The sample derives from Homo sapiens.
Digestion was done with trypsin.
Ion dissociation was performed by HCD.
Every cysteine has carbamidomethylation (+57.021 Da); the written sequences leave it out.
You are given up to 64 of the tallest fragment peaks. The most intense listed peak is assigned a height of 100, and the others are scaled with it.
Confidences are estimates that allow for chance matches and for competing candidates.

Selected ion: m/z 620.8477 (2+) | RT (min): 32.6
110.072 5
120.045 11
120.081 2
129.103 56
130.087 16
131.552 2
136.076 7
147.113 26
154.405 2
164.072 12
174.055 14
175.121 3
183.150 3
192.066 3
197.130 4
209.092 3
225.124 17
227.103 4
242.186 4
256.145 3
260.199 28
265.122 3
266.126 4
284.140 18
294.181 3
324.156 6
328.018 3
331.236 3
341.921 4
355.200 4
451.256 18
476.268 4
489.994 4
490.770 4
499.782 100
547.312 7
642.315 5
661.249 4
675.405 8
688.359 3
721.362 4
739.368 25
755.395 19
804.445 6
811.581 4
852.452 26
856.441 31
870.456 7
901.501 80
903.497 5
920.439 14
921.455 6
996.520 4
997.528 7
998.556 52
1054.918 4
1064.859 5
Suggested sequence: (+42.01)-SLPPEKASELK
Estimated confidence: 99%
Also possible: none
Modified residues: acetylation on the N-terminus; Elemental formula: C55H93N13O19; Precursor error: +7.9 ppm; Bonds covered: 9 of 10; Source protein: Centrosomal protein of 76 kDa (CEP76, Q8TAP6); Measured neutral mass: 1239.681 Da
Fragment ions:
110.072 5 unassigned
120.045 11 unassigned
120.081 2 unassigned
129.103 56 y1-H2O
130.087 16 y1-NH3
131.552 2 unassigned
136.076 7 unassigned
147.113 26 y1
154.405 2 unassigned
164.072 12 unassigned
174.055 14 unassigned
175.121 3 unassigned
183.150 3 unassigned
192.066 3 unassigned
197.130 4 unassigned
209.092 3 internal-PE-H2O
225.124 17 b2-H2O
227.103 4 internal-PE
242.186 4 y2-H2O
256.145 3 unassigned
260.199 28 y2
265.122 3 unassigned
266.126 4 unassigned
284.140 18 unassigned
294.181 3 unassigned
324.156 6 internal-PPE
328.018 3 unassigned
331.236 3 unassigned
341.921 4 unassigned
355.200 4 internal-PEK
451.256 18 y8++
476.268 4 y4
489.994 4 unassigned
490.770 4 y9-H2O++
499.782 100 y9++
547.312 7 y5
642.315 5 internal-PEKASE
661.249 4 unassigned
675.405 8 y6
688.359 3 unassigned
721.362 4 unassigned
739.368 25 unassigned
755.395 19 unassigned
804.445 6 y7
811.581 4 unassigned
852.452 26 b8
856.441 31 unassigned
870.456 7 unassigned
901.501 80 y8
903.497 5 unassigned
920.439 14 unassigned
921.455 6 unassigned
996.520 4 unassigned
997.528 7 unassigned
998.556 52 y9
1054.918 4 unassigned
1064.859 5 unassigned